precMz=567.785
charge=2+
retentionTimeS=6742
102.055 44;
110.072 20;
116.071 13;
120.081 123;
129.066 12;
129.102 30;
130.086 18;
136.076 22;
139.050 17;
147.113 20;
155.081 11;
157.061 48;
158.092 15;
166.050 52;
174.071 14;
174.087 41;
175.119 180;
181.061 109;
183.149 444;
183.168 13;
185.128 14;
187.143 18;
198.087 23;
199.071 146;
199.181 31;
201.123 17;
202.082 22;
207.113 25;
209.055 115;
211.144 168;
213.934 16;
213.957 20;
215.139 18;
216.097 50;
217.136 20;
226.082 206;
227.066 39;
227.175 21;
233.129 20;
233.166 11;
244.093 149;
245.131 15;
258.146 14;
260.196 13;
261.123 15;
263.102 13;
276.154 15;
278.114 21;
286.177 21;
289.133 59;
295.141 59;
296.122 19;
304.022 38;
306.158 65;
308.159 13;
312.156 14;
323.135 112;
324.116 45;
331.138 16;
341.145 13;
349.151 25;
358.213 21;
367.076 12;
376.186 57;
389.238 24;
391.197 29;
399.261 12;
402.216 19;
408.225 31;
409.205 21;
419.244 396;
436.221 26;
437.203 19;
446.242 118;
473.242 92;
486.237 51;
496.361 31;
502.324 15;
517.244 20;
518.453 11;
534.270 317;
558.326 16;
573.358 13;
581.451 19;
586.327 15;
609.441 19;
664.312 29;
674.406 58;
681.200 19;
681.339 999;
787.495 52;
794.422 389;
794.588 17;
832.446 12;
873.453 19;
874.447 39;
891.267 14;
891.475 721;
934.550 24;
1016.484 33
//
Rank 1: ENPLFDIMR (0.99)
PTMs: none
Calculated mass: 1133.5539 Da
Share of listed intensity explained: 74%
Precursor neutral mass: 1133.555 Da
Fragment matches: a1 102.055, immonium F 120.081, y1-NH3 158.092, y1 175.119, PL-CO internal 183.149, PL internal 211.144, a2 216.097, IM-CO internal 217.136, b2-H2O 226.082, b2-NH3 227.066, b2 244.093, IM internal 245.131, FD internal 263.102, y2-NH3 289.133, y2 306.158, b3-H2O 323.135, b3-NH3 324.116, b3 341.145, PLF internal 358.213, LFD internal 376.186, y3-NH3 402.216, y3 419.244, b4-H2O 436.221, b4-NH3 437.203, y7^2 446.242, PLFD internal 473.242, y4-NH3 517.244, y4 534.270, PLFDI internal 586.327, y5-NH3 664.312, y5 681.339, y6 794.422, y7-NH3 874.447, y7 891.475
Probable co-eluting peptide: NSFITALLEK (2+, m/z 568.32): y1 147.113, b2 202.082, y2 276.154, b3 349.151, y3 389.238, y4 502.324, y5 573.358, y6 674.406, y7 787.495

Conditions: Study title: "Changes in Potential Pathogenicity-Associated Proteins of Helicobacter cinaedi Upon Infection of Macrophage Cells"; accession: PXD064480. Sample source (organism): Helicobacter cinaedi CCUG 18818 = ATCC BAA-847. Sample conditions: strain: ATCC BAA-847. Peptides were generated by digestion with trypsin. Recorded on Q Exactive HF.